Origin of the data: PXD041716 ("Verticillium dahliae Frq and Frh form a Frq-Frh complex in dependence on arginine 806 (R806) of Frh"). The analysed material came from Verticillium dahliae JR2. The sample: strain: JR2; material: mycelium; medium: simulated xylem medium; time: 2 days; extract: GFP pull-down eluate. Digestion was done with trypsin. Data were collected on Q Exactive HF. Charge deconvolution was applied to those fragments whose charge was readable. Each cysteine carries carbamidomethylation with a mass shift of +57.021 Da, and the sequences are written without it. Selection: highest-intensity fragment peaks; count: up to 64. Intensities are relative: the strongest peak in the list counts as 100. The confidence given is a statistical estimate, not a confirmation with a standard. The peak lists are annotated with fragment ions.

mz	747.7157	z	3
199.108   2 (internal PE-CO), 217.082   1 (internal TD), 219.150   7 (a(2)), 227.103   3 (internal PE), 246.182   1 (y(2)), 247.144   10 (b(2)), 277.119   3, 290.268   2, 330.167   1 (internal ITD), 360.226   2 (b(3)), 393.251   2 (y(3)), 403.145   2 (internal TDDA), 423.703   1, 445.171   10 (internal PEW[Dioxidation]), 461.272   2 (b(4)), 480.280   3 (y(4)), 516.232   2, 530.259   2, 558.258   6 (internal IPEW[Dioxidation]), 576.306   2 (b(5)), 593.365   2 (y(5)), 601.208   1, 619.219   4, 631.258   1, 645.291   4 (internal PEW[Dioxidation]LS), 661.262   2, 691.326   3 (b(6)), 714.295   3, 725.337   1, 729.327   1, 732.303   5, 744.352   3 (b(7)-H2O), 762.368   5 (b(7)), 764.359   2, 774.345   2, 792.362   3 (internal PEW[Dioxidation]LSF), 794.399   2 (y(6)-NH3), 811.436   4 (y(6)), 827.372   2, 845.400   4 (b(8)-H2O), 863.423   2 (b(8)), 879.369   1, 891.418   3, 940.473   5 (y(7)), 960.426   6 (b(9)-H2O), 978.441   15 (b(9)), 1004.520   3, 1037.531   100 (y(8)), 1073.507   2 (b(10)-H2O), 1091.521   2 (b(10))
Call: VFITDDATDLIPEW[Dioxidation]LSFVK - strong
Mods: dioxidation on W14; Error: +0.0 ppm; Intensity explained: 84%; Backbone bonds with an ion: 16 of 18; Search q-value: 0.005; Neutral mass: 2240.125 Da